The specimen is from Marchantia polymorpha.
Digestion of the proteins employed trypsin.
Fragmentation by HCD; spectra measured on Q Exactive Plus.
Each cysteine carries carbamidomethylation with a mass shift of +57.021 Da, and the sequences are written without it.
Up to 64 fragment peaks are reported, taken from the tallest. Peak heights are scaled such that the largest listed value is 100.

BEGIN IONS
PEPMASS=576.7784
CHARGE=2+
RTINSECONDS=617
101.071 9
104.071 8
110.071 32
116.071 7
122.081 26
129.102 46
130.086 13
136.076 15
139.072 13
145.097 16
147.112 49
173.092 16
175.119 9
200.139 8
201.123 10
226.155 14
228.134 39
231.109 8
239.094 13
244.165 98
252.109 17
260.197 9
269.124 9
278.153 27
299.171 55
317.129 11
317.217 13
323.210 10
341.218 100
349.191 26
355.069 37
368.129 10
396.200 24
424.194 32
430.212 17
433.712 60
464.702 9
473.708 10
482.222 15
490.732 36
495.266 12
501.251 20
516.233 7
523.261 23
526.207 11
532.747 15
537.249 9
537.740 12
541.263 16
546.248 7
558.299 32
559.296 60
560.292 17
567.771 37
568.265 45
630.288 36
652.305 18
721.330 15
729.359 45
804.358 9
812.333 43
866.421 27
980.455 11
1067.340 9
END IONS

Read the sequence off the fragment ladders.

Precursor neutral mass is 1151.542 Da (m/z 576.7784, charge state 2+).

y ions, from the C-terminus, starting at water plus a proton (19.018):
y1 147.112: +128.094 = K
y2 244.165: +97.053 = P
y3 341.218: +97.053 = P
y4 501.251: +160.033 = C(+57.02)
y5 630.288: +129.037 = E
y6 729.359: +99.071 = V
y7 866.421: +137.062 = H
y8 980.455: +114.034 = N
Remainder from the last y ion to MH+: 172.09 = possibly A + T (order not shown)

Starting from a proton (1.007), the b series reads from the N-terminus:
b2 173.092: +172.085 = possibly A + T (order not shown)
b4 424.194: +251.102 = possibly H + N (order not shown)
b5 523.261: +99.067 = V
b6 652.305: +129.044 = E
b7 812.333: +160.028 = C(+57.02)
From the last b ion to the whole peptide (MH+ - H2O): 322.21 = residues not identified by this step

Partial sequence: [gap 172.085]NHVECPPK.

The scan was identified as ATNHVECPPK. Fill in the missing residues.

The gap of 172.085 is AT, calculated 172.085.
The peptide's calculated mass is 1151.539 Da.

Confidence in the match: high, 99%
Fragment assignments: H immonium at 110.071; y1-H2O at 129.102; y1-NH3 at 130.086; a2 at 145.097; y1 at 147.112; b2 at 173.092; y2-H2O at 226.155; y2 at 244.165; int(NH) at 252.109; b3-H2O at 269.124; y3-H2O at 323.210; y3 at 341.218; a4 at 396.200; b4 at 424.194; y7(2+) at 433.712; y8-NH3(2+) at 482.222; y8(2+) at 490.732; a5 at 495.266; y4 at 501.251; b5 at 523.261; int(HVEC) at 526.207; y9-NH3(2+) at 532.747; y9(2+) at 541.263; p-H2O(2+) at 567.771; p-NH3(2+) at 568.265; y5 at 630.288; b6 at 652.305; y6 at 729.359; b7 at 812.333; y7 at 866.421; y8 at 980.455